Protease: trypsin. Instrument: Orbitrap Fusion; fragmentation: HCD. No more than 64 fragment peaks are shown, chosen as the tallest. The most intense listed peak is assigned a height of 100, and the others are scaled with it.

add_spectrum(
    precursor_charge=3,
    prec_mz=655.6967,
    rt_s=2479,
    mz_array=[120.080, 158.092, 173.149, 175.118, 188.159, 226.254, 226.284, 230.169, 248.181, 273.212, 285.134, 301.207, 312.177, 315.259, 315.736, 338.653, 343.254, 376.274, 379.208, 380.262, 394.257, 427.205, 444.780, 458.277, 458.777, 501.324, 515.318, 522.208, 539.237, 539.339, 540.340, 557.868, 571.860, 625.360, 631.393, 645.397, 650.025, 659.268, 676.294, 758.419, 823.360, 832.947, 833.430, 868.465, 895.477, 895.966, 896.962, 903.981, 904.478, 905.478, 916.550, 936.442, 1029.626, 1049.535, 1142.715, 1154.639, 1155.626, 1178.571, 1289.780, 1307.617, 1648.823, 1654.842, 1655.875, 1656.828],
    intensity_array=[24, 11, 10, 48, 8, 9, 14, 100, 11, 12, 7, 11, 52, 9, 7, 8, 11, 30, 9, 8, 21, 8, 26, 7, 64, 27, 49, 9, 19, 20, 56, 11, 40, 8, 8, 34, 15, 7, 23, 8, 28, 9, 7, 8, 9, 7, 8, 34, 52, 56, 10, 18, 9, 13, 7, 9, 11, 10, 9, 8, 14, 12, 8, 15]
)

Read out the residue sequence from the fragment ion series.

Since the precursor at m/z 655.6967 has charge 3+, its neutral mass is 1964.068 Da.

y series from the C-terminal end, starting value H2O + H+ (19.018):
y1 175.118: +156.100 = R
y3 379.208: +204.090 = possibly F + G
y4 539.237: +160.029 = C(+57.02)
y5 676.294: +137.057 = H
y6 823.360: +147.066 = F
y7 936.442: +113.082 = L/I
y8 1049.535: +113.093 = L/I
y9 1178.571: +129.036 = E
y10 1307.617: +129.046 = E
Step from the last y ion to MH+: 657.46 = possibly A + K(+229.16), after taking off the terminal +229.16

b ions: N-terminus first, starting mass one proton (1.007):
b1 301.207: +300.200 = A with the terminal +229.16
b ion 916.550: +615.343 = unidentified residues
b ion 1029.626: +113.076 = L/I
b ion 1142.715: +113.089 = L/I
b ion 1289.780: +147.065 = F

Across the two ladders, b 301.207 to the complement of y 1307.617: 357.26 = K(+229.16)

That gives [TMT6plex]-AK[TMT6plex]EELLFHC[Carbamidomethyl]<gap 204.090>R; these steps do not settle the rest. L stands for leucine or isoleucine, which have the same mass.

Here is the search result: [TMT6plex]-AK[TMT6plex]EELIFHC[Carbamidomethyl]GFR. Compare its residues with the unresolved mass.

The gap of 204.090 is GF, calculated 204.090.
Peptide mass: 1964.071 Da (calculated).

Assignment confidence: almost certain, 99%
Assignments: {"120.080": "immonium F", "158.092": "y1-17", "175.118": "y1", "230.169": "tag ion", "273.212": "a1", "285.134": "internal FH", "301.207": "b1", "338.653": "y5^2", "379.208": "y3", "394.257": "b3^2", "458.777": "b4^2", "515.318": "b5^2", "522.208": "y4-17", "539.237": "y4", "571.860": "b6^2", "645.397": "b7^2", "650.025": "prec-17^3", "659.268": "y5-17", "676.294": "y5", "823.360": "y6", "832.947": "y11^2", "916.550": "b4", "936.442": "y7", "1029.626": "b5", "1049.535": "y8", "1142.715": "b6", "1178.571": "y9", "1289.780": "b7", "1307.617": "y10"}